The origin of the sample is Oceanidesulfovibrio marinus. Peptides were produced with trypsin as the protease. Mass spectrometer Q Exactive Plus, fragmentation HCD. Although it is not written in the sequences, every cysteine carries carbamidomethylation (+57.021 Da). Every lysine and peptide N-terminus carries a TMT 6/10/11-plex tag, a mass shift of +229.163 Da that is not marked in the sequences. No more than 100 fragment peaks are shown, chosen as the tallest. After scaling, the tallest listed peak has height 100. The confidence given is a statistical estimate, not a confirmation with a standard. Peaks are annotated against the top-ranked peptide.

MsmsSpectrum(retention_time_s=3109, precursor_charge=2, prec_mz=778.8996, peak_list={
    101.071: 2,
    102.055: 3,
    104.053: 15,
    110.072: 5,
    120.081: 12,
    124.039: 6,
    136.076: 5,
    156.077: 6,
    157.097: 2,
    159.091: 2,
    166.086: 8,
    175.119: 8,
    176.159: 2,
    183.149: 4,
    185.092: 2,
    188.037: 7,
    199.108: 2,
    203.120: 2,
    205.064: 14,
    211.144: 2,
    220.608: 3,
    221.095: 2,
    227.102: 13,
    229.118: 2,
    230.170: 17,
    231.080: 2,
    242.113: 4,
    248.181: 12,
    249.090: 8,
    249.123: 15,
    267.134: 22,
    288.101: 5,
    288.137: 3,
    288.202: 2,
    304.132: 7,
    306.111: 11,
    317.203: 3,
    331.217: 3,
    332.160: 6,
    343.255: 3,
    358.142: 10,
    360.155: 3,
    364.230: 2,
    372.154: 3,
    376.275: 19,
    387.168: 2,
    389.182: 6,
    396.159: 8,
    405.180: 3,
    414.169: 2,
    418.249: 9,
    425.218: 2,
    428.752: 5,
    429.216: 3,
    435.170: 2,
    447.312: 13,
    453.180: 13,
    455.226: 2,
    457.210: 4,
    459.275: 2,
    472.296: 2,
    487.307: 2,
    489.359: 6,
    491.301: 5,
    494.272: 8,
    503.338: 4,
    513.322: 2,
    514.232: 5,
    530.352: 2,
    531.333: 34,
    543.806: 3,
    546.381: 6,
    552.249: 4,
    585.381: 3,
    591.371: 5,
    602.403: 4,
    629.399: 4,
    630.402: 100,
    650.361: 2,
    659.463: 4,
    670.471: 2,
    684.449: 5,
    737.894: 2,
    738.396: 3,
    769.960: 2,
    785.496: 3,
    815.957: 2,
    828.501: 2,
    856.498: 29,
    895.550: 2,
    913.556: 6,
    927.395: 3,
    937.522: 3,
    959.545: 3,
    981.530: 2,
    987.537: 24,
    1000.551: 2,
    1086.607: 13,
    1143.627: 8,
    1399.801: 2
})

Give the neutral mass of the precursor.
1555.785 Da, which is the difference m/z − 1.00728 multiplied by 2.

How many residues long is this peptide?
12 residues in total.

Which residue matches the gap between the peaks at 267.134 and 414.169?
The gap is 147.035, which matches methionine (M) with oxidation, residue mass 147.035.

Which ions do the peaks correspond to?
102.06 Imm-E, 104.05 Imm-M, 120.08 Imm-F, 157.10 internal VG, 166.09 y(1), 199.11 internal PE-CO, 205.06 internal GM[Oxidation], 221.10 internal M[Oxidation]T-CO, 227.10 internal PE, 230.17 cleaved tag, 231.08 internal M[Oxidation]T-H2O, 249.09 internal M[Oxidation]T, 249.12 y(2)-H2O, 267.13 y(2), 288.10 internal GM[Oxidation]T-H2O, 288.14 internal MVG, 304.13 internal VGM[Oxidation], 306.11 internal GM[Oxidation]T, 317.20 b(1), 358.14 internal PEM, 396.16 y(3)-H2O, 405.18 internal VGM[Oxidation]T, 414.17 y(3), 418.25 b(2), 435.17 internal MVGM[Oxidation], 453.18 y(4)-H2O, 457.21 internal VPEM, 503.34 a(3), 513.32 b(3)-H2O, 514.23 internal PEMVG, 531.33 b(3), 552.25 y(5)-H2O, 602.40 a(4), 630.40 b(4), 828.50 a(6), 856.50 b(6), 927.40 y(8), 959.55 a(7), 987.54 b(7), 1086.61 b(8), 1143.63 b(9)

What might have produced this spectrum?
STIVPEMVGM[Oxidation]TF (very high, 99%)

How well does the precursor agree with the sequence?
That is an error of +1.1 ppm, since the calculated m/z is 778.8987.

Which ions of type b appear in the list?
b1, b2, b3, b4, b6, b7, b8 and b9.